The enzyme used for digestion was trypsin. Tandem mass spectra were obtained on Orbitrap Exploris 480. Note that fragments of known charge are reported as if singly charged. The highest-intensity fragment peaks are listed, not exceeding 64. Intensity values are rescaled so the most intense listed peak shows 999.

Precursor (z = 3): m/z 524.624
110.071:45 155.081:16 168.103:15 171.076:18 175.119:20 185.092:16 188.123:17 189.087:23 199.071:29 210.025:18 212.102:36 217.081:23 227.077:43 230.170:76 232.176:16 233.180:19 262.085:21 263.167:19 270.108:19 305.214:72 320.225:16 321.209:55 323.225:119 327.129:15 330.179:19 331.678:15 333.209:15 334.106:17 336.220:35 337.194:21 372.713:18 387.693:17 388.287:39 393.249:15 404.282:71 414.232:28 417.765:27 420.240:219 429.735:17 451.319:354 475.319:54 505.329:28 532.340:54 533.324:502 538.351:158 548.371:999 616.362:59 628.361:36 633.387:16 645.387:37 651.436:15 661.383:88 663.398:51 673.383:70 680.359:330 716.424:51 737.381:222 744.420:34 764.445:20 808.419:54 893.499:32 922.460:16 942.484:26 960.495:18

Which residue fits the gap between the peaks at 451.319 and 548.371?
The separation is 97.052, consistent with proline (P) at residue mass 97.053.

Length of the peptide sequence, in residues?
9 residues long.

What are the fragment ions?
m/z 451.32: y1 +K(+304.21)
m/z 548.37: y2 +P
m/z 663.40: y3 +D
m/z 764.45: y4 +T
m/z 420.24: b1 +(+304.21)-D
m/z 533.32: b2 +L
m/z 680.36: b3 +M(+15.99)
m/z 737.38: b4 +G
m/z 808.42: b5 +A
m/z 645.39: y3-H2O
m/z 616.36: b3-CH4SO
m/z 673.38: b4-CH4SO
m/z 744.42: b5-CH4SO
m/z 960.50: b7-CH4SO
m/z 505.33: a2
m/z 189.09: int. TD-CO
m/z 199.07: int. TD-H2O
m/z 217.08: int. TD
m/z 305.21: intact tag

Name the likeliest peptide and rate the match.
1) (+304.21)-DLM(+15.99)GATDPK(+304.21) - 0.99

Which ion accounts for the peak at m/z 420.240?
The signal at m/z 420.240 corresponds to b1, namely the first residue (D), charge 1+.

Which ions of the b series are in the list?
b1, b2, b3, b4 and b5.

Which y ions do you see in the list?
y1, y2, y3 and y4.